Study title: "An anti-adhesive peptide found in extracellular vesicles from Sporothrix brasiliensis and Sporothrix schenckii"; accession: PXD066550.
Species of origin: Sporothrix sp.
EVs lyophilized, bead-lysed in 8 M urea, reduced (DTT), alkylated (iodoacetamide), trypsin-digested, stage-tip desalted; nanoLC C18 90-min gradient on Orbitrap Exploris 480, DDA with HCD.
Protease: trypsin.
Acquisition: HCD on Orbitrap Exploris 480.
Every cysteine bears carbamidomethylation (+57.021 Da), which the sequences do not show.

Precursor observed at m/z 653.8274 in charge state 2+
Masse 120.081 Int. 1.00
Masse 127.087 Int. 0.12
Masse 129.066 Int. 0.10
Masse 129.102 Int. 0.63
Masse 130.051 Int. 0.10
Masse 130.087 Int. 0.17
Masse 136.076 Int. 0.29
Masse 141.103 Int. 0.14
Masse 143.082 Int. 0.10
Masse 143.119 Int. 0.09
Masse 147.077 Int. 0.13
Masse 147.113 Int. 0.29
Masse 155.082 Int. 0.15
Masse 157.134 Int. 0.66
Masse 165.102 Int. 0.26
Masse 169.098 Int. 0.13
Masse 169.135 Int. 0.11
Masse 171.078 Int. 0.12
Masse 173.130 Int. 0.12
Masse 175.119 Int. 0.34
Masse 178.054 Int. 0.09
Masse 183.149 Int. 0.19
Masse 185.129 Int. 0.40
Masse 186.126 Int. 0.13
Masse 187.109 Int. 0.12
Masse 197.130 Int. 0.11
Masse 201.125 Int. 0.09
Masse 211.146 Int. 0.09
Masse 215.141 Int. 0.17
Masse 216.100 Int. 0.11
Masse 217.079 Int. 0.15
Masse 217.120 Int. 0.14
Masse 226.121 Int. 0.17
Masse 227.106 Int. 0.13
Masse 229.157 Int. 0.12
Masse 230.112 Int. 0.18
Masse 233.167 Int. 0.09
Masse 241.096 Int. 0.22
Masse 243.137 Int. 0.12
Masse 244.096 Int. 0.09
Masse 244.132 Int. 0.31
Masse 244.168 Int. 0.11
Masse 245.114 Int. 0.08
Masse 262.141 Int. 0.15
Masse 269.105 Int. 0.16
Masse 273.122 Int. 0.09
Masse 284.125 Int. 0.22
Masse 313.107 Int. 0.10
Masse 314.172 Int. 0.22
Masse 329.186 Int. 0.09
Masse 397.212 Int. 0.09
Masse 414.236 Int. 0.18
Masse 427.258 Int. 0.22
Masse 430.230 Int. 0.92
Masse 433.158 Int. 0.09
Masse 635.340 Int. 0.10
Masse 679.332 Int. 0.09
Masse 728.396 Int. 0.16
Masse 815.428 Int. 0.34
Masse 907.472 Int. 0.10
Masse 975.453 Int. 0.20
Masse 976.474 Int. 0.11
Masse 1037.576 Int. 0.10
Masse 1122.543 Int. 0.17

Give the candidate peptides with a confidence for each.
- AIFCSGQIPADK, firm, 99%

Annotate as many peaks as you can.
- imm. F, 120.081
- y4, 430.230
- a2, 157.134
- y1-H2O, 129.102
- b2, 185.129
- y8, 815.428
- y2-H2O, 244.132
- y1, 147.113
- int. PAD, 284.125
- y9, 975.453
- y1-NH3, 130.087
- y7, 728.396
- y2, 262.141
- int. IPAD, 397.212
- int. SGQ, 273.122
- y2-NH3, 245.114

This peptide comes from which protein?
Protein HMF1 (SEPCBS119000_002162, A0ABP0DHD3, Sporothrix epigloea), residues 27 to 38 (not unique: other genes encoding it, 1).

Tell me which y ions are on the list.
y1, y2, y4, y7, y8 and y9.

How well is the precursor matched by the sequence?
The mass error is +1.2 ppm, as the calculated m/z is 653.8266.